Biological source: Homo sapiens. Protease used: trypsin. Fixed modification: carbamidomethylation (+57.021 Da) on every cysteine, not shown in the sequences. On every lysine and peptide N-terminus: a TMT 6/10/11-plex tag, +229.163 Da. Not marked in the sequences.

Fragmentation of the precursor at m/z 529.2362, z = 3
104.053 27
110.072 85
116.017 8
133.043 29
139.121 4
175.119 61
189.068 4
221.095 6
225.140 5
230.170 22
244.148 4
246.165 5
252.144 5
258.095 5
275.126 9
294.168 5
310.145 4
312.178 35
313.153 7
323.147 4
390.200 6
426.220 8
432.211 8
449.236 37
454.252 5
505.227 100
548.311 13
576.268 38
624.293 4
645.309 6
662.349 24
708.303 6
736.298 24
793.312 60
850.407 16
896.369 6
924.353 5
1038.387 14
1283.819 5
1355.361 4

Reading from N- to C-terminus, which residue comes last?
Residue: arginine (R).

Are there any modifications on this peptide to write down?
No, there is none to report.

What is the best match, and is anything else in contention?
CDACGMNVHHR
Match confidence: confident

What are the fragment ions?
m/z 175.119: y1
m/z 312.178: y2
m/z 449.236: y3
m/z 548.311: y4
m/z 662.349: y5
m/z 850.407: y7
m/z 390.200: b1
m/z 505.227: b2
m/z 576.268: b3
m/z 736.298: b4
m/z 793.312: b5
m/z 924.353: b6
m/z 1038.387: b7
m/z 294.168: y2-H2O
m/z 432.211: y3-NH3
m/z 645.309: y5-NH3
m/z 708.303: a4
m/z 189.068: internal GM
m/z 275.126: internal HH
m/z 104.053: immonium M
m/z 110.072: immonium H
m/z 133.043: immonium C(cam)
m/z 230.170: cleaved tag

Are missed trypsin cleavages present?
Missed sites: 0.

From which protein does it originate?
Protein kinase C theta type (PRKCQ, Q04759), residues 262 to 272.

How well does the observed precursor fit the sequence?
The error is -2.7 ppm relative to the theoretical m/z of 529.2376.